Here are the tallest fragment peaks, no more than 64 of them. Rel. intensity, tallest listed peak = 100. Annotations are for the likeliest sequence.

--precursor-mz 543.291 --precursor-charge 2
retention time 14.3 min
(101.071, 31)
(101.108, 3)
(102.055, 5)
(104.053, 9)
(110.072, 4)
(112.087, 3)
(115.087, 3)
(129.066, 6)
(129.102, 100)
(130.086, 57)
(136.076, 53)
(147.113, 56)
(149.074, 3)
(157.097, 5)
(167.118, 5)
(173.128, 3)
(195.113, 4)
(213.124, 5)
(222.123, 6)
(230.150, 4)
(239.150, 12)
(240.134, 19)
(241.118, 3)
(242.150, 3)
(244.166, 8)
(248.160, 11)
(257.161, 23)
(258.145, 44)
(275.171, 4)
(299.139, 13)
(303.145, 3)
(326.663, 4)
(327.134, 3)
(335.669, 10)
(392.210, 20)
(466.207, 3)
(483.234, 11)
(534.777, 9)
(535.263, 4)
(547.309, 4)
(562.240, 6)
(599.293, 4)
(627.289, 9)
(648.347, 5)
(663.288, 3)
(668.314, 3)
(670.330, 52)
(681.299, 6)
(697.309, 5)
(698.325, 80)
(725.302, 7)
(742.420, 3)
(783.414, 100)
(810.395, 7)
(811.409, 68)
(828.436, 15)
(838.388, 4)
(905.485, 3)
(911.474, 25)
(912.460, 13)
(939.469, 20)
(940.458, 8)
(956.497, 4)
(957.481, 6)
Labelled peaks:
147.113 y1 +K
275.171 y2 +Q
230.150 y4^2 +AL
327.134 b2 +YY
483.234 b3 +R
627.289 b5 +GS
698.325 b6 +A
811.409 b7 +L
939.469 b8 +Q
129.102 y1-18
130.086 y1-17
257.161 y2-18
258.145 y2-17
742.420 y7-17
905.485 y8-17
466.207 b3-17
681.299 b6-17
299.139 a2
599.293 a5
670.330 a6
783.414 a7
911.474 a8
534.777 precursor-17^2
242.150 internal LQ
101.071 Q immonium
101.108 K immonium
112.087 R-17 immonium
136.076 Y immonium
Likeliest peptide: YYRGSALQK (99%)
Monoisotopic mass: 1084.5665 Da
Matched intensity: 76%
Bonds covered: 6 of 8
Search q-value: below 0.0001
Taxon: Mus musculus
Stretches of unproven order: G4-S5

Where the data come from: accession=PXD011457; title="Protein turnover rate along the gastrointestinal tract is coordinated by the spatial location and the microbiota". Sample organism: Mus musculus. The protein sample was treated with trypsin for digestion. Peptides were fragmented with HCD.